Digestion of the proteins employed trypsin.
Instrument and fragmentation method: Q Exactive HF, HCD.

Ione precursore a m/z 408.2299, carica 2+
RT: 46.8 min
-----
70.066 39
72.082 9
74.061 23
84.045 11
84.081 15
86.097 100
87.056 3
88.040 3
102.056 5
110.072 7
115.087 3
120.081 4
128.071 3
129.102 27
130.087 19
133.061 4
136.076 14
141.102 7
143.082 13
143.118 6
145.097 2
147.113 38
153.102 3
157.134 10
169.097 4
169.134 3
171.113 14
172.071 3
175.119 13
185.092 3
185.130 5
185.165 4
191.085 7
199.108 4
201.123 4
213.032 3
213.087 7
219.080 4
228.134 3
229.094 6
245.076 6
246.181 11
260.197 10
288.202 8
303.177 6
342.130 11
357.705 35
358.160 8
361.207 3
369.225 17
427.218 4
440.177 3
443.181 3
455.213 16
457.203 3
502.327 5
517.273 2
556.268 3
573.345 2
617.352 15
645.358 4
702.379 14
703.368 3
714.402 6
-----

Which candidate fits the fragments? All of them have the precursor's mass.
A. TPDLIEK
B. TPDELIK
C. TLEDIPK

(B)
Tally of matched b and y ions: 7 for A, 9 for B and 3 for C.

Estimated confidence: 0.99
Matched peaks: imm P at 70.066; a1 at 74.061; imm E-H2O at 84.045; imm K-NH3 at 84.081; imm L/I at 86.097; imm D at 88.040; imm E at 102.056; y1-H2O at 129.102; y1-NH3 at 130.087; y1 at 147.113; a2 at 171.113; int. PD-CO at 185.092; b2 at 199.108; int. PD at 213.087; int. DE at 245.076; y2 at 260.197; int. PDE at 342.130; y6^2 at 357.705; int. DEL at 358.160; b4 at 443.181; int. PDEL at 455.213; y4 at 502.327; b5 at 556.268; y5 at 617.352; y6 at 714.402